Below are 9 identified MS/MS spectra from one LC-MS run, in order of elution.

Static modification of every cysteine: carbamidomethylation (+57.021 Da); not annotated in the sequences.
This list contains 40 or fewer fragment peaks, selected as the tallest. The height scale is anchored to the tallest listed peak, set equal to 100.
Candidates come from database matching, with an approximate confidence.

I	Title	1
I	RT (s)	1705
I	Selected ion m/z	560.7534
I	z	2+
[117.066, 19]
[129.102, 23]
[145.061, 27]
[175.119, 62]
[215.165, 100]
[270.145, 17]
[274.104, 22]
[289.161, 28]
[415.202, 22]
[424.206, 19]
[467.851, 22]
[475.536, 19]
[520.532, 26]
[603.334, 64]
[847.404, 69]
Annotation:
y1 +R: 175.119
y2 +N: 289.161
y4 +WK: 603.334
y6 +ED: 847.404
y6++: 424.206
b2 +SG: 145.061
b3 +E: 274.104
y6-H2O++: 415.202
a2: 117.066
Leading candidate: SGEEDWKNR
ID confidence: very strong, 99%
Next best: none found
Formula: C46H69N15O18; From protein: Supervillin (Svil, Q8K4L3); Taxon: Mus musculus

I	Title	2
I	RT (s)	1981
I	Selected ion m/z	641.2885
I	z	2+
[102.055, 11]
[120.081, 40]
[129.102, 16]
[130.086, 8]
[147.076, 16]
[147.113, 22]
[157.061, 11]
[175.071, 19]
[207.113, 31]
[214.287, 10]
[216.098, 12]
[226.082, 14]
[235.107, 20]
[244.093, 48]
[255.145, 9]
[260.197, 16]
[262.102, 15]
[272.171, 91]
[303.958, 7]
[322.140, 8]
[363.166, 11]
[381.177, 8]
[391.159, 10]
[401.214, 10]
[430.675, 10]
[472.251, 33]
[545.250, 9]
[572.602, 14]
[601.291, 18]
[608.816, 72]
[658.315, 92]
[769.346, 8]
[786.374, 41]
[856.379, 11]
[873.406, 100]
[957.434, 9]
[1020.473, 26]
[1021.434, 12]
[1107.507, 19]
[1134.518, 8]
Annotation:
y2 +PR: 272.171
y3 +E: 401.214
y4 +A: 472.251
y5 +E: 601.291
y6 +G: 658.315
y7 +Q: 786.374
y8 +S: 873.406
y9 +F: 1020.473
y10 +S: 1107.507
b2 +SS: 175.071
b3 +S: 262.102
y2-NH3: 255.145
y7-NH3: 769.346
y8-NH3: 856.379
y10-H2O++: 545.250
b2-H2O: 157.061
b3-H2O: 244.093
b4-H2O: 391.159
a2: 147.076
int. SF-CO: 207.113
int. SQ: 216.098
int. SF: 235.107
int. SSF: 322.140
int. FSQ: 363.166
E immonium: 102.055
F immonium: 120.081
Leading candidate: SSSFSQGEAEPR
ID confidence: very strong, 99%
Next best: none found
Formula: C52H80N16O22; From protein: Striated muscle-specific serine/threonine-protein kinase (Speg, Q62407); Taxon: Mus musculus

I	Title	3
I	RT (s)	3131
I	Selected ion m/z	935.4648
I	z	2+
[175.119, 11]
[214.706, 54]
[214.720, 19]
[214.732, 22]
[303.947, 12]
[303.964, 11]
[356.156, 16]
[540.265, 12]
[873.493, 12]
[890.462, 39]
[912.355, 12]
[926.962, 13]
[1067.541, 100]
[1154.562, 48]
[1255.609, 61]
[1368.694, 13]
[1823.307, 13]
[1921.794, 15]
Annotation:
y1 +R: 175.119
y4 +NNH: 540.265
y9: 1067.541
y10 +S: 1154.562
y11 +T: 1255.609
y12 +L: 1368.694
b4-H2O: 356.156
parent-NH3++: 926.962
Leading candidate: SASQGALTSPPVSFNNHR
ID confidence: strong, 90%
Next best: none found
Formula: C79H124N26O27; From protein: Rho GTPase-activating protein 21 (Arhgap21, Q6DFV3); Taxon: Mus musculus

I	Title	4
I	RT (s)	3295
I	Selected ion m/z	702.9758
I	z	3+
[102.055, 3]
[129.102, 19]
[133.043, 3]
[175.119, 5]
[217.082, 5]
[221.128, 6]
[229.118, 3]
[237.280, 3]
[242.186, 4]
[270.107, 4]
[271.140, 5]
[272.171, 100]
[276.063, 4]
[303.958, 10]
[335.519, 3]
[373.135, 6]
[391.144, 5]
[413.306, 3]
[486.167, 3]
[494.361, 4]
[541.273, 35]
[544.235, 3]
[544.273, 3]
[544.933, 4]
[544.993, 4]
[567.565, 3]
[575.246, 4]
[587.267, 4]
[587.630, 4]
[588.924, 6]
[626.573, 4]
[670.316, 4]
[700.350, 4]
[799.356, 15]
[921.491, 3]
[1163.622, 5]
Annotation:
y1 +R: 175.119
y2 +P: 272.171
y5 +PGD: 541.273
y5++: 271.140
y6 +E: 670.316
y7 +E: 799.356
b4: 391.144
b4-H2O: 373.135
b6-H2O: 587.267
b7-H2O: 700.350
int. SE: 217.082
int. VE: 229.118
int. PGD: 270.107
int. CD: 276.063
E immonium: 102.055
C(cam) immonium: 133.043
Leading candidate: SSSEITLSECDVEEPGDPR
ID confidence: strong, 90%
Next best: none found
Formula: C84H135N23O38S; From protein: Signal-induced proliferation-associated 1-like protein 3 (Sipa1l3, G3X9J0); Taxon: Mus musculus

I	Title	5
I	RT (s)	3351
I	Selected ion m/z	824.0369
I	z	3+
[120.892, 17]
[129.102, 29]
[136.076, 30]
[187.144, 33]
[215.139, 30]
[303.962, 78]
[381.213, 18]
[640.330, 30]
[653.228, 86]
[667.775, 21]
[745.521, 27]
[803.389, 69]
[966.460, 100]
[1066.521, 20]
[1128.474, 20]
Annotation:
y3 +YAK: 381.213
y6 +TAS: 640.330
y7 +Y: 803.389
y8 +Y: 966.460
y20++: 1128.474
b2 +LT: 215.139
b12++: 667.775
y1-H2O: 129.102
a2: 187.144
Y immonium: 136.076
Leading candidate: LTSDKPCCEAGDAVYYTASYAK
ID confidence: strong, 90%
Next best: none found
Formula: C106H160N26O38S2; From protein: Inactive tyrosine-protein kinase PEAK1 (Peak1, Q69Z38); Taxon: Mus musculus

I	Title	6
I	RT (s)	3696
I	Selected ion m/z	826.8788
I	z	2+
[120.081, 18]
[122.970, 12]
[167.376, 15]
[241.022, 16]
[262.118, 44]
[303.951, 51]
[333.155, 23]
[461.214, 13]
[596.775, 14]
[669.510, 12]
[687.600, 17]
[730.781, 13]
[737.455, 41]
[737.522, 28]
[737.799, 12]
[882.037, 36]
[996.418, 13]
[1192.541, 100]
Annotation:
y8: 996.418
y10 +PV: 1192.541
y10++: 596.775
b2 +FN: 262.118
b3 +A: 333.155
b4 +Q: 461.214
F immonium: 120.081
Leading candidate: FNAQPVGDCDFNIR
ID confidence: strong, 90%
Next best: none found
Formula: C71H105N21O23S; From protein: mRNA-capping enzyme (Rngtt, O55236); Taxon: Mus musculus

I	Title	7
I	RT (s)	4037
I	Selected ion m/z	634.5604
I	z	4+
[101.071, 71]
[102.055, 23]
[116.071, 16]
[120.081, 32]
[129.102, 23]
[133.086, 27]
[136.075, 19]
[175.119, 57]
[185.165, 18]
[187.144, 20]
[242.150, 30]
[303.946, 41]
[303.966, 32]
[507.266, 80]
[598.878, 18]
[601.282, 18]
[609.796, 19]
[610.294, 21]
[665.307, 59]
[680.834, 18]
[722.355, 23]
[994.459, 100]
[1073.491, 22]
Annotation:
y1 +R: 175.119
y4 +GFQ: 507.266
y8: 994.459
y18+++: 722.355
b2 +LQ: 242.150
b9: 1073.491
b10++ +Q: 601.282
b11++ +Q: 665.307
Q immonium: 101.071
E immonium: 102.055
F immonium: 120.081
Leading candidate: LQEDKEQMAQQLVEETQGFQR
ID confidence: strong, 90%
Next best: none found
Formula: C106H171N31O39S; From protein: Plectin (Plec, Q9QXS1); Taxon: Mus musculus

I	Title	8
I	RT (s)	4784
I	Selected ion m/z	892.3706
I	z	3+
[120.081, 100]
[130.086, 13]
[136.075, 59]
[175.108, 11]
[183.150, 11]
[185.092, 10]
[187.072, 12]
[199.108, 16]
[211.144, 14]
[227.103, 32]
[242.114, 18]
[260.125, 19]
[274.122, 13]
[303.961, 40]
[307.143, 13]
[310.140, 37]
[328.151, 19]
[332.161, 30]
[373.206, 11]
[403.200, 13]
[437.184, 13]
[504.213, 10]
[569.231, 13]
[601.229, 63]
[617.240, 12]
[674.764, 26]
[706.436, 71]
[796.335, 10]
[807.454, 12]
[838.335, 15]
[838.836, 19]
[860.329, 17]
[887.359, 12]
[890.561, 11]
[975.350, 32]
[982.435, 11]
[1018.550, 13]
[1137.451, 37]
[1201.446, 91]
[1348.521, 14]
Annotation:
y2 +CK: 307.143
y4 +YM(ox): 617.240
y7 +GGE: 860.329
y8 +D: 975.350
y10 +PE: 1201.446
y10++: 601.229
y11 +F: 1348.521
y11++: 674.764
y14++ +PET: 838.335
b2 +GE: 187.072
b7: 887.359
y1-NH3: 130.086
y10-CH4SO: 1137.451
y10-CH4SO++: 569.231
b8-H2O: 982.435
a3: 260.125
int. LP-CO: 183.150
int. PE-CO: 199.108
int. LP: 211.144
int. PE: 227.103
int. CL: 274.122
int. PET-H2O: 310.140
int. PET: 328.151
int. YCL: 437.184
F immonium: 120.081
Y immonium: 136.075
y14++ isotope: 838.836
Leading candidate: GETYCLYLPETFPEDGGEYM(ox)CK
ID confidence: strong, 90%
Next best: none found
Formula: C117H167N25O41S3; From protein: Nexilin (Nexn, Q7TPW1); Taxon: Mus musculus

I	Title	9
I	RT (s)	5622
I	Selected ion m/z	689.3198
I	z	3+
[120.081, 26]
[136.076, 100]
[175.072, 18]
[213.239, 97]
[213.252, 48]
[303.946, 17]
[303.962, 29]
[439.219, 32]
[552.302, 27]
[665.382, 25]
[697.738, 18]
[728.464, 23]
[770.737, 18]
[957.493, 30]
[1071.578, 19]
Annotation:
y3 +YEK: 439.219
y4 +L: 552.302
y5 +L: 665.382
y7 +YE: 957.493
a2: 175.072
Y immonium: 136.076
Leading candidate: DSSAM(ox)CQSLLYELLYEK
ID confidence: strong, 90%
Next best: none found
Formula: C89H140N20O32S2; From protein: OTU domain-containing protein 4 (Otud4, B2RRE7); Taxon: Mus musculus

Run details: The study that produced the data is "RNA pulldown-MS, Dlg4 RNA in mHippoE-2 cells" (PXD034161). The origin of the sample is Mus musculus. The study seeks RNA-binding proteins that prefer m6A-modified RNA, using a biotinylated RNA bait from a known m6A site in the Dlg4 (PSD-95) mRNA 3'-UTR. Lysates of a mouse hippocampal cell line were pulled down with m6A-RNA, unmodified A-RNA or no RNA, and the eluates were compared by proteomics. Conditions of this sample: strain: mHippoE-2; material: hippocampal cell line lysate; extract: RNA pulldown, streptavidin-agarose, biotin elution. The enzyme used for digestion was trypsin. The instrument in this experiment was Q Exactive HF.